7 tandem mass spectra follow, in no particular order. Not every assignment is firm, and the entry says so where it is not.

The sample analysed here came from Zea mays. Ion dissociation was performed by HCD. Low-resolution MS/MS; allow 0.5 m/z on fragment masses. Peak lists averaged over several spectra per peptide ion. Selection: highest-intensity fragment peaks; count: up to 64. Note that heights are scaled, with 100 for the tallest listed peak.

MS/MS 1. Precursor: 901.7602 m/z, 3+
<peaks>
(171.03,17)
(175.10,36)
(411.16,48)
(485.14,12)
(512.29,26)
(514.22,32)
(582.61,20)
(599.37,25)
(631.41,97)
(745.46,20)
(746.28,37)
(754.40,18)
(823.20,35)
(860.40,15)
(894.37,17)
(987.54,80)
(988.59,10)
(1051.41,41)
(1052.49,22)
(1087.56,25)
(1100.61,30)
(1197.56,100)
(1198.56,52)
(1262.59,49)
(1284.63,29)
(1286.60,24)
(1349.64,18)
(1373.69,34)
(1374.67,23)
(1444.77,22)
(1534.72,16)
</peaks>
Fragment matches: 175.10 = y(1), 411.16 = y(3), 512.29 = y(4), 1051.41 = y(9), 582.61 = y(10)++, 631.41 = y(11)++, 1534.72 = y(13), 987.54 = b(16)++, 1197.56 = y(20)-H2O++, 1087.56 = b(18)-H2O++, 1052.49 = y(9) 13C
Putative peptide: QYWTDSFIQWSPLGTYM(ox)ATVHR
Probability correct: 90%
Modified residues: oxidation on M17

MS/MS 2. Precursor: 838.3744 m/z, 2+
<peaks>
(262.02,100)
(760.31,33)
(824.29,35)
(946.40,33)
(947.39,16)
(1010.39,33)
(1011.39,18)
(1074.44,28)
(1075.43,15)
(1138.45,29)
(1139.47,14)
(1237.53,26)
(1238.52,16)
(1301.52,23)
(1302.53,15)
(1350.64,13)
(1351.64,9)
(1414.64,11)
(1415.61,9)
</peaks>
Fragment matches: 824.29 = y(8), 1010.39 = y(10), 1138.45 = y(11), 1301.52 = y(12), 1414.64 = y(13), 262.02 = b(2), 1011.39 = y(10) 13C, 1302.53 = y(12) 13C, 1415.61 = y(13) 13C
Putative peptide: NM(ox)LYQSVGM(ox)TASEGR
Probability correct: 90%
Modified residues: oxidation on M2 and oxidation on M9

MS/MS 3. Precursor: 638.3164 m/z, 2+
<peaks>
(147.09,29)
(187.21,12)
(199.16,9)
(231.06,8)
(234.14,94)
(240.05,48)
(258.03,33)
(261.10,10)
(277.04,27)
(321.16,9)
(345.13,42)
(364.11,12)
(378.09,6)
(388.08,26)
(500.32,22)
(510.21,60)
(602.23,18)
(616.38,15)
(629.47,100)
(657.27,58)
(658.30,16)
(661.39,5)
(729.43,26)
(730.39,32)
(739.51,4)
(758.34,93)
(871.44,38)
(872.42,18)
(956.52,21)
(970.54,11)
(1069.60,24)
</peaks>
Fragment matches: 147.09 = y(1), 234.14 = y(2), 510.21 = y(4), 657.27 = y(5), 758.34 = y(6), 871.44 = y(7), 258.03 = b(2), 345.13 = y(3)-H2O, 240.05 = b(2)-H2O, 388.08 = b(3)-NH3, 500.32 = b(4)-H2O, 602.23 = b(5)-NH3, 629.47 = precursor-H2O++, 658.30 = y(5) 13C, 872.42 = y(7) 13C
Putative peptide: QEFLTFFESK
Probability correct: 99%
Modified residues: none

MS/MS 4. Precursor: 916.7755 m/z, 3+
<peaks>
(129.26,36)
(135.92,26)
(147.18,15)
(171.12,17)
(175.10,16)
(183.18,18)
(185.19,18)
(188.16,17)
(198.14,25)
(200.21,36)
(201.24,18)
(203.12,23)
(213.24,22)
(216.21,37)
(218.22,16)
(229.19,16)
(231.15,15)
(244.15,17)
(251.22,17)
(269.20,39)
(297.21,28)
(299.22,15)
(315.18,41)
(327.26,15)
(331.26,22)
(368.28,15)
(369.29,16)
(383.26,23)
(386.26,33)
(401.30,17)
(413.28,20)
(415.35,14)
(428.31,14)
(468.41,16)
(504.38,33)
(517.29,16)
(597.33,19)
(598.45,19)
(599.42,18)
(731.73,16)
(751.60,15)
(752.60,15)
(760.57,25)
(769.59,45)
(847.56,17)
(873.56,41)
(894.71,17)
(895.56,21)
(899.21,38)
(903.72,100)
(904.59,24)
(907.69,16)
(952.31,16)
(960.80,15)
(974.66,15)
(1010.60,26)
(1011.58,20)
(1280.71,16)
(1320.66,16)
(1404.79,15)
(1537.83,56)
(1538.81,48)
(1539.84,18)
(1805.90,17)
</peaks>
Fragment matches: 147.18 = y(1), 218.22 = y(2), 331.26 = y(3), 468.41 = y(4), 597.33 = y(5), 299.22 = y(5)++, 760.57 = y(6), 847.56 = y(7), 1010.60 = y(8), 1280.71 = y(11), 1537.83 = y(13), 769.59 = y(13)++, 1805.90 = y(16), 903.72 = y(16)++, 216.21 = b(2), 315.18 = b(3), 386.26 = b(4), 517.29 = b(5), 129.26 = y(1)-H2O, 200.21 = y(2)-H2O, 894.71 = y(16)-H2O++, 198.14 = b(2)-H2O, 297.21 = b(3)-H2O, 368.28 = b(4)-H2O, 369.29 = b(4)-NH3, 188.16 = a(2), 1011.58 = y(8) 13C, 1538.81 = y(13) 13C
Putative peptide: NTVAMVIVN(deam)PGNPC(cam)GNVYSYEHLAK
Probability correct: 65%
Other candidates: NTVAMVIVNPGN(deam)PC(cam)GNVYSYEHLAK (prob. 30%)

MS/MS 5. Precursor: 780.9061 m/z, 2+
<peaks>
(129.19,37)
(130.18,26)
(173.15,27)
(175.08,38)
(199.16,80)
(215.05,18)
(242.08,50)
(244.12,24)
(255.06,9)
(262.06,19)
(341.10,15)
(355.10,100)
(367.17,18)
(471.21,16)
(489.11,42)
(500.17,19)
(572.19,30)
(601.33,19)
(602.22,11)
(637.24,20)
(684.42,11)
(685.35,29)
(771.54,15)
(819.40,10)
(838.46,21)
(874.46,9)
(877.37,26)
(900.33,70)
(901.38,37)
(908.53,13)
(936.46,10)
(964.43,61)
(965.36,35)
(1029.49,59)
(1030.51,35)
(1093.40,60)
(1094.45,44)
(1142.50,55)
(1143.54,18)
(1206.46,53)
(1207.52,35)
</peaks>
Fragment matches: 175.08 = y(1), 489.11 = y(4), 877.37 = y(7), 964.43 = y(8), 1093.40 = y(9), 1206.46 = y(10), 355.10 = b(3), 684.42 = b(6), 471.21 = y(4)-H2O, 199.16 = a(2), 965.36 = y(8) 13C, 1094.45 = y(9) 13C, 1207.52 = y(10) 13C
Putative peptide: LLQLESQLM(ox)EANR
Probability correct: 99%
Modified residues: oxidation on M9

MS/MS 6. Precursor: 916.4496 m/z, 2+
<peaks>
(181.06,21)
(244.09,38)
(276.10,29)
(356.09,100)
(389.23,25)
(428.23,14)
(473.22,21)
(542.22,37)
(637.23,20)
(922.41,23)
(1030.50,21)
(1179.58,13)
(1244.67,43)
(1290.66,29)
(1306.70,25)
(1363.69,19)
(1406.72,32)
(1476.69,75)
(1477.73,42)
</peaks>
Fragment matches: 276.10 = y(2), 389.23 = y(3), 1290.66 = y(11), 1476.69 = y(13), 356.09 = b(3), 542.22 = b(5), 1030.50 = y(9)-H2O, 1477.73 = y(13) 13C
Putative peptide: NQLADELEASKDELEK
Probability correct: 90%
Modified residues: none

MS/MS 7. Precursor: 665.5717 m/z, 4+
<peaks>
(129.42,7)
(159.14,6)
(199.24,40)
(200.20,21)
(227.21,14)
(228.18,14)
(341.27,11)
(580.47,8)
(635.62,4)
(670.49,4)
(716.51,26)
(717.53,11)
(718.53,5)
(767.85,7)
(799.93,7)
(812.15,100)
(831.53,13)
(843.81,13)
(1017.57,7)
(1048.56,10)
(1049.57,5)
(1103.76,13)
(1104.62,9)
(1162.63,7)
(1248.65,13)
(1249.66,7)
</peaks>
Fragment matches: 716.51 = y(6), 831.53 = y(7), 1017.57 = y(8), 1104.62 = y(9), 1248.65 = y(11), 1103.76 = y(19)++, 812.15 = y(21)+++, 227.21 = b(2), 341.27 = b(3), 199.24 = a(2), 843.81 = y(22)-H2O+++ or y(22)-NH3+++, 159.14 = Imm-W, 717.53 = y(6) 13C, 1249.66 = y(11) 13C
Putative peptide: LLNLSDFRDEAHSGSWDHSAFVR
Probability correct: 90%
Modified residues: none